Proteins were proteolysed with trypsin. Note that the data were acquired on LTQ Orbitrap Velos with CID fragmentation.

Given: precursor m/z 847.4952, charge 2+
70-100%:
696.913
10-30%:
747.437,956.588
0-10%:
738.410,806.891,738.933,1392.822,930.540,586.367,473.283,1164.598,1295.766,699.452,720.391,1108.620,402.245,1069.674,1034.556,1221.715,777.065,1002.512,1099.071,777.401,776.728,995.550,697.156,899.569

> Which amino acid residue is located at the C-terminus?
It is arginine (R).

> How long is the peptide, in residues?
A total of 16 residues.

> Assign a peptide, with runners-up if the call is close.
SLTPPEIGSLILANLR
Match probability: 99%

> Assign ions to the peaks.
402.245 y3, 473.283 y4, 586.367 y5, 696.913 y13^2, 699.452 y6, 720.391 b7-H2O, 738.410 b7, 747.437 y14^2, 899.569 y8, 956.588 y9, 995.550 b10, 1069.674 y10, 1108.620 b11, 1221.715 b12, 1295.766 y12, 1392.822 y13

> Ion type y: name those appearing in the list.
y3, y4, y5, y6, y8, y9, y10, y12, y13 and y14.

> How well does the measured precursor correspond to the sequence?
Calculation gives m/z 847.4960, hence an error of -0.9 ppm.

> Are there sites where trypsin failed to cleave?
No.